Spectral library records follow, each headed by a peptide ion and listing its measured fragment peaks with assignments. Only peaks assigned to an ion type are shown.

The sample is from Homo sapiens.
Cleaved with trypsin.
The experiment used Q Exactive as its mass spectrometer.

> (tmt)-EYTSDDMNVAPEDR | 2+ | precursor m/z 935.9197
• 158.092 → 132 [y1-NH3]
• 175.119 → 999 [y1]
• 199.107 → 120 [internal-PE-CO]
• 227.102 → 161 [internal-PE]
• 230.170 → 903 [cleaved tag]
• 290.145 → 341 [y2]
• 331.217 → 506 [a1]
• 342.129 → 94 [internal-PED]
• 359.212 → 639 [b1]
• 494.281 → 153 [a2]
• 499.215 → 346 [y4-NH3]
• 516.239 → 325 [y4]
• 522.275 → 234 [b2]
• 570.253 → 111 [y5-NH3]
• 587.279 → 218 [y5]
• 623.324 → 187 [b3]
• 686.346 → 96 [y6]
• 800.391 → 78 [y7]
• 825.383 → 264 [b5]
• 931.427 → 532 [y8]
• 940.406 → 673 [b6]
• 1046.453 → 287 [y9]
• 1071.447 → 220 [b7]
• 1157.500 → 76 [a8]
• 1185.489 → 327 [b8]
• 1248.507 → 109 [y11]
• 1349.563 → 78 [y12]
• 1512.621 → 96 [y13]
ID confidence: 99%

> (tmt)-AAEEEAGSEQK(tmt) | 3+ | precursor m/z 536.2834
• 230.170 → 999 [cleaved tag]
• 273.212 → 208 [a1]
• 301.207 → 224 [b1]
• 372.244 → 245 [b2]
• 376.275 → 737 [y1]
• 487.306 → 269 [y2-NH3]
• 501.286 → 520 [b3]
• 504.333 → 391 [y2]
• 602.335 → 199 [a4]
• 630.328 → 634 [b4]
• 731.376 → 187 [a5]
• 759.369 → 513 [b5]
ID confidence: 99%

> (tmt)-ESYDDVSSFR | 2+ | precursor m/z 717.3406
• 112.087 → 73 [Imm-R-NH3]
• 120.081 → 366 [Imm-F]
• 136.075 → 169 [Imm-Y]
• 158.092 → 210 [y1-NH3]
• 175.119 → 470 [y1]
• 223.107 → 68 [internal-SY-CO]
• 230.170 → 999 [cleaved tag]
• 251.102 → 82 [internal-SY]
• 305.160 → 127 [y2-NH3]
• 322.187 → 66 [y2]
• 331.217 → 261 [a1]
• 359.212 → 383 [b1]
• 446.243 → 161 [b2]
• 479.224 → 67 [y4-NH3]
• 481.155 → 80 [internal-SYDD]
• 496.251 → 67 [y4]
• 595.319 → 543 [y5]
• 609.305 → 84 [b3]
• 710.345 → 279 [y6]
• 724.333 → 263 [b4]
• 839.360 → 785 [b5]
• 938.424 → 64 [b6]
• 1075.465 → 124 [y9]
ID confidence: 99%